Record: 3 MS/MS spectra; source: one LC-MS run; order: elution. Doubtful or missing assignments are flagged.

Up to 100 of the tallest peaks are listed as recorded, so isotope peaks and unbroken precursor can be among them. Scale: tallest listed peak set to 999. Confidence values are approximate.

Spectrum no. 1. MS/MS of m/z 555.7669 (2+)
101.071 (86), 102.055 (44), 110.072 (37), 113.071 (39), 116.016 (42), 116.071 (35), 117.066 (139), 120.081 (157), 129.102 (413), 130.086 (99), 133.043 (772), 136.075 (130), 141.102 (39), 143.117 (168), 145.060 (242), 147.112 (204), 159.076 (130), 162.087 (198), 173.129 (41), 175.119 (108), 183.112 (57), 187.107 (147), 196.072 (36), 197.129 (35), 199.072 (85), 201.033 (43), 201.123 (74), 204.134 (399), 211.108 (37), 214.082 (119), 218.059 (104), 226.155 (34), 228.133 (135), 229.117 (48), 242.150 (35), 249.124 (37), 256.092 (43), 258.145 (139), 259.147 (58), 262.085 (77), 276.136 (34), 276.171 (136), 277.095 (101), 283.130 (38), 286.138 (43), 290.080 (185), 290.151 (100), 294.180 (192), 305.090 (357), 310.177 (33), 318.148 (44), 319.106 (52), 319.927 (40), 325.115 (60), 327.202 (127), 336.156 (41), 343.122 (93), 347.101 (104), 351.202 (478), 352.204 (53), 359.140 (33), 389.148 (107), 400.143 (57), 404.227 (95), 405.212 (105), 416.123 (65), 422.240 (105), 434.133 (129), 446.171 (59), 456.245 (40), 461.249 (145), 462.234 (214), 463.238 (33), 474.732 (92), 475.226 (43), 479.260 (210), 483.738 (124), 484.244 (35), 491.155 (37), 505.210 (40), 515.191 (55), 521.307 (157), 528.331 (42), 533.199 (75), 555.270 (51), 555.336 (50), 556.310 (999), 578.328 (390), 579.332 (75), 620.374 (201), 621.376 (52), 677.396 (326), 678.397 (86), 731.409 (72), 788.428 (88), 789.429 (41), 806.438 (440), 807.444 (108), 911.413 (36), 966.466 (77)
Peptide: not identified
Observed mass: 1109.519 Da

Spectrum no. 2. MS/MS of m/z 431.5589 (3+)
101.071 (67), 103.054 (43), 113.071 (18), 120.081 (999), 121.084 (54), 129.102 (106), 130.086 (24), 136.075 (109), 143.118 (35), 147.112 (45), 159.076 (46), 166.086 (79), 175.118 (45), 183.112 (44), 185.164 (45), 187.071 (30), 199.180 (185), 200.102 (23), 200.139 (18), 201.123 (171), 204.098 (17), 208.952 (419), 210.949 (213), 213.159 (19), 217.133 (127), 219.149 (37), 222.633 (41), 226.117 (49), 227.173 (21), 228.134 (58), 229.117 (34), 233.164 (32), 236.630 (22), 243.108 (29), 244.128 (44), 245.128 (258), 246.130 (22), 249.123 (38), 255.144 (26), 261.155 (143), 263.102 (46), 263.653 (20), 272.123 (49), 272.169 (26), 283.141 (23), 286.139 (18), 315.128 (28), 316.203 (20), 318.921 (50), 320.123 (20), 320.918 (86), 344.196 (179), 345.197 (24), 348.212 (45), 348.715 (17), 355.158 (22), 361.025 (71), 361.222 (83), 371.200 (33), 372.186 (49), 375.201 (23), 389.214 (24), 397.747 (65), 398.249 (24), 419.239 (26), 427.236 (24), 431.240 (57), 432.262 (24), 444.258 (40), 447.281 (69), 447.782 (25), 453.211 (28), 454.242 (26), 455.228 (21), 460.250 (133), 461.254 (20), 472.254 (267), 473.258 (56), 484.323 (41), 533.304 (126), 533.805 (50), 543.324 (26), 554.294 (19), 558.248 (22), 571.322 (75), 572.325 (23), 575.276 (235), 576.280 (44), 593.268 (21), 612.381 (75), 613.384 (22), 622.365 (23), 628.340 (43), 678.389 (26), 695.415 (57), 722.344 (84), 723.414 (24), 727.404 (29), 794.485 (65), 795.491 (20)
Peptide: PFVQVFDAQNK - 99%
Molecular formula: C60H89N15O17 | Monoisotopic mass: 1291.6561 Da | Precursor mass error: -0.9 ppm | Explained intensity: 53% | Observed mass: 1291.655 Da
Annotation: [(101.071, "imm Q"), (120.081, "imm F"), (121.084, "imm F M+1"), (129.102, "y1-H2O"), (130.086, "y1-NH3"), (147.112, "y1"), (159.076, "internal-DA-CO"), (187.071, "internal-DA"), (200.102, "internal-AQ"), (200.139, "internal-VQ-CO"), (217.133, "a2"), (228.134, "internal-VQ"), (243.108, "internal-QN"), (244.128, "y2-NH3"), (245.128, "b2"), (246.130, "b2 M+1"), (261.155, "y2"), (263.102, "internal-FD"), (315.128, "internal-DAQ"), (316.203, "a3"), (344.196, "b3"), (345.197, "b3 M+1"), (371.200, "y3-H2O"), (372.186, "y3-NH3"), (375.201, "internal-FVQ"), (389.214, "y3"), (444.258, "a4"), (454.242, "b4-H2O"), (455.228, "b4-NH3"), (460.250, "y4"), (461.254, "y4 M+1"), (472.254, "b4"), (473.258, "b4 M+1"), (543.324, "a5"), (554.294, "b5-NH3"), (558.248, "y5-NH3"), (571.322, "b5"), (572.325, "b5 M+1"), (575.276, "y5"), (576.280, "y5 M+1"), (722.344, "y6")]

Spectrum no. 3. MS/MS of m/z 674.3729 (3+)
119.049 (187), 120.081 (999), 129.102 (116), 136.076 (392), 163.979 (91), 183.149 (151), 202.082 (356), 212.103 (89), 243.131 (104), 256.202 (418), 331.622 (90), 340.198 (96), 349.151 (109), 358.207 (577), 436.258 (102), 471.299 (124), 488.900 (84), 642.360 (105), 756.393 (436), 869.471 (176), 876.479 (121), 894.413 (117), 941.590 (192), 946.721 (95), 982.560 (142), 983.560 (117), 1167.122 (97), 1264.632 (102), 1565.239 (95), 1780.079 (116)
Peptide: SNFLEVAYLLINGNLPNK at M+2 - 90%
Molecular formula: C93H147N23O27 | Monoisotopic mass: 2018.0837 Da | Explained intensity: 66% | Observed mass: 2020.097 Da (M+2 peak)
Annotation: [(120.081, "imm F"), (129.102, "y1-H2O"), (136.076, "imm Y"), (202.082, "b2"), (212.103, "internal-PN"), (243.131, "internal-LE"), (340.198, "y3-H2O"), (349.151, "b3"), (358.207, "y3"), (471.299, "y4"), (642.360, "y6"), (756.393, "y7"), (869.471, "y8"), (982.560, "y9"), (983.560, "y9 M+1")]

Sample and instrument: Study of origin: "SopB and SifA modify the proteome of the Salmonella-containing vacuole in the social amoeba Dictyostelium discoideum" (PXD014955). Species in the dataset: Dictyostelium discoideum and Salmonella enterica subsp. enterica serovar Typhimurium str. 14028S. The study asks how the Salmonella Typhimurium effectors SopB and SifA remodel the Salmonella-containing vacuole in the amoeba Dictyostelium discoideum. Fractions enriched in the vacuoles were isolated from amoebae infected with wild-type, sopB or sifA bacteria and analysed by gel-fractionated shotgun proteomics. Recorded for this sample: fraction: gel slice 6. Proteolytic enzyme: trypsin. Fragmentation was carried out by HCD, with Q Exactive as the instrument.